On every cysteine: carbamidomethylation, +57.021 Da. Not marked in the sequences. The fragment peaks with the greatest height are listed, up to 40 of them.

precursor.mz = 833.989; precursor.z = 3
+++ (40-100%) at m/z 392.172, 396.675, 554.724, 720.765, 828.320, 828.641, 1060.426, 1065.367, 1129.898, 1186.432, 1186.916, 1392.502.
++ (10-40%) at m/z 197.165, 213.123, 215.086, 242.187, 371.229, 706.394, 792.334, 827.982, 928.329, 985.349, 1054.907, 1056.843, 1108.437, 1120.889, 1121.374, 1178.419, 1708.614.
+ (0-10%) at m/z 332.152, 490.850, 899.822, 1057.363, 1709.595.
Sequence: KLECNGENDCGDNSDERDCGR (99%)
Modified residues: only the fixed ones; Calculated mass: 2498.9445 Da; Matched intensity: 82%; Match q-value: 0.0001; Protein match: Complement component C6 (C6, P13671); Position in protein: 155-175; Protein's organism: Homo sapiens; Observed mass: 2498.945 Da; Residues the ladder does not order: E7-D9, C10-D12, N13-D15, R17-D18, C19-R21
What each peak is: 242.187 b2; 332.152 y5^2; 371.229 b3; 392.172 y3; 396.675 y6^2; 554.724 y9^2; 720.765 y12^2; 792.334 y6; 827.982 parent-H2O^3; 828.320 parent-NH3^3; 899.822 y15^2; 928.329 y16^2; 985.349 y17^2; 1054.907 b18^2; 1056.843 y18-NH3^2; 1060.426 b9; 1065.367 y18^2; 1108.437 y9; 1120.889 y19-H2O^2; 1121.374 y19-NH3^2; 1129.898 y19^2; 1186.432 y20^2; 1392.502 b12; 1708.614 b15

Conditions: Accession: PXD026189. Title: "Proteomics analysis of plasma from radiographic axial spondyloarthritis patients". Sample from Homo sapiens. Conditions of this sample: material: depleted plasma; time: baseline; treatment: none (pre-treatment); clinical group: axial spondyloarthritis, responder. Enzyme: trypsin. Measured on Q Exactive HF.